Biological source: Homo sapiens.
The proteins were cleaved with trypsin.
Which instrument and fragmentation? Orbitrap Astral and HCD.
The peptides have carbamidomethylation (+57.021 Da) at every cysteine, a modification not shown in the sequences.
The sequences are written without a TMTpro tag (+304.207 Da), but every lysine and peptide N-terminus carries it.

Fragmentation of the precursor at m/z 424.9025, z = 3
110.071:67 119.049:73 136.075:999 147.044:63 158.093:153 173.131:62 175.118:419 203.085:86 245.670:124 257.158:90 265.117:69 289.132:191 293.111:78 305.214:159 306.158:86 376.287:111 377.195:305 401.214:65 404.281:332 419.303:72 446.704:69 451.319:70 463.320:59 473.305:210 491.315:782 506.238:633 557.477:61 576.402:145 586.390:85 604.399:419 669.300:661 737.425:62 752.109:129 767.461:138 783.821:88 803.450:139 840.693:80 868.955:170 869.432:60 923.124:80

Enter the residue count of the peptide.
It contains 8 residues.

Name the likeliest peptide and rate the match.
1. VSIYEAMR, probability 0.99

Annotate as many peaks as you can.
136.075 -> imm. Y | 158.093 -> y1-NH3 | 175.118 -> y1 | 203.085 -> internal-AM | 265.117 -> internal-YE-CO | 289.132 -> y2-NH3 | 293.111 -> internal-YE | 305.214 -> whole tag | 306.158 -> y2 | 376.287 -> a1 | 377.195 -> y3 | 404.281 -> b1 | 463.320 -> a2 | 473.305 -> b2-H2O | 491.315 -> b2 | 506.238 -> y4 | 576.402 -> a3 | 586.390 -> b3-H2O | 604.399 -> b3 | 669.300 -> y5 | 767.461 -> b4

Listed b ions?
b1, b2, b3 and b4.

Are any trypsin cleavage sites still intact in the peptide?
Missed sites: 0.

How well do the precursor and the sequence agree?
Calculated m/z 424.9029 implies an error of -0.9 ppm.